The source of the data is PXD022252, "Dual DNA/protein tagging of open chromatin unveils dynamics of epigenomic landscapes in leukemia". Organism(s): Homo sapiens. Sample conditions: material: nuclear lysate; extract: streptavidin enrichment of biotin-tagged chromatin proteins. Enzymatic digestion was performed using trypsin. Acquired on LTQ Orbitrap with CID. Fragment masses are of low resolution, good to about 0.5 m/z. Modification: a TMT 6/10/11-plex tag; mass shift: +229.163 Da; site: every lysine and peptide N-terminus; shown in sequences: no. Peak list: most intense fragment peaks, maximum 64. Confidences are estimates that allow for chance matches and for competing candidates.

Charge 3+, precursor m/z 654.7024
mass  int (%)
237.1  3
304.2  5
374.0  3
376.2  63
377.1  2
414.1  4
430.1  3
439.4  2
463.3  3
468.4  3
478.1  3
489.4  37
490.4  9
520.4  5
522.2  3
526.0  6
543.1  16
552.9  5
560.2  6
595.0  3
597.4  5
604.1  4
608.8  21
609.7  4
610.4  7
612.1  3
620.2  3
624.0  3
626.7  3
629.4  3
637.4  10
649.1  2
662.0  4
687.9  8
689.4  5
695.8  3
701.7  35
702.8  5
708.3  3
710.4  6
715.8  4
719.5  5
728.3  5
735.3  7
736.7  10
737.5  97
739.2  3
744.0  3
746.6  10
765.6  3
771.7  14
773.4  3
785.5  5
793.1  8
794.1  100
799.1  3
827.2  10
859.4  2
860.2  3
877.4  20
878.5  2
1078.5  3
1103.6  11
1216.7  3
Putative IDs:
  AIYGNEPEIGEALK: 99%
Modifications: only the fixed ones; Elemental formula: C83[13C]8H146N18[15N]2O27; Theoretical neutral mass: 1961.0875 Da; Matched intensity: 67%; Cleavages seen: 7 of 13; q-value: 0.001; Termini: one end was not made by the enzyme; Stretches of unproven order: A1-E6, P7-E8
Marked peaks:
- y1 +K, 376.2
- y2 +L, 489.4
- y4 +EA, 689.4
- y5 +G, 746.6
- b6, 877.4
- b8 +PE, 1103.6
- b9 +I, 1216.7
- b9^2+, 608.8
- b10^2+ +G, 637.4
- b11^2+ +E, 701.7
- b12^2+ +A, 737.5
- b13^2+ +L, 794.1
- y8^2+ or b8-H2O^2+, 543.1
- y1 iso1, 377.1
- y2 iso1, 490.4
- b6 iso1, 878.5